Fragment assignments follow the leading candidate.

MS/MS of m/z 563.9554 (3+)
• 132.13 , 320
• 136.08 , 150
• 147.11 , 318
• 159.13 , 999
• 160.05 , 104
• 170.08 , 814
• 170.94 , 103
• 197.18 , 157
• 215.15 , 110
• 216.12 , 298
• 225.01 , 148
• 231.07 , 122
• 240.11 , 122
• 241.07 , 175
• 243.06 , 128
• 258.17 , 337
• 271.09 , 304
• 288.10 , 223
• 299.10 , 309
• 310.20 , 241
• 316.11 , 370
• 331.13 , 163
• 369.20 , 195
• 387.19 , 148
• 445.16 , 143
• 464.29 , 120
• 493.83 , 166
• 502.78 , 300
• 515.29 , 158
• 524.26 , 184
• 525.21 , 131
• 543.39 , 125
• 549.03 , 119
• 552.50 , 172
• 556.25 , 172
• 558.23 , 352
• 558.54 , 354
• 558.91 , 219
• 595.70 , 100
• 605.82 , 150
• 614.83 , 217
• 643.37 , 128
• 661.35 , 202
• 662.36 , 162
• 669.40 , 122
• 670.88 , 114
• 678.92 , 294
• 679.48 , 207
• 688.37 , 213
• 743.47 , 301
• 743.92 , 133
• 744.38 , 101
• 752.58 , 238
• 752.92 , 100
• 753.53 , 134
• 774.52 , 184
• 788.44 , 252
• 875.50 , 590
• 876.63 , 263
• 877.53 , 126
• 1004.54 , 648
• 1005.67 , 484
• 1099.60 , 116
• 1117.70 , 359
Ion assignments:
159.13,imm W
1004.54,y8
875.50,y7
1005.67,y8 M+1
316.11,b2
1117.70,y9
558.23,precursor-H2O(3+)
147.11,y1
502.78,y8(2+)
876.63,y7 M+1
310.20,y2
752.58,y12(2+)
288.10,a2
661.35,y5
524.26,y4
774.52,y6
556.25,b4-NH3
515.29,b8(2+)
136.08,imm Y
445.16,b3
643.37,y5-H2O
1099.60,y9-H2O
Shortlist:
#1 WEEQIETIHTLYK (99%)
Molecular formula: C78H116N18O24; Error: +2.0 ppm; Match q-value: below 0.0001; Protein: Luciferase family protein (Nmar_1109, A9A4M7); Protein positions: 134-146; Protein's organism: Nitrosopumilus maritimus; Measured neutral mass: 1688.844 Da

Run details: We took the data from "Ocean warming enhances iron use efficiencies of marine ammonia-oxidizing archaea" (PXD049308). Species sampled: Nitrosopumilus maritimus SCM1. Conditions of this sample: strain: SCM1; material: whole cells; medium: trace metal clean medium with 1 mM ammonia. The proteins had been digested by trypsin. Instrument used: Orbitrap Fusion. Fragment masses are of low resolution, good to about 0.5 m/z.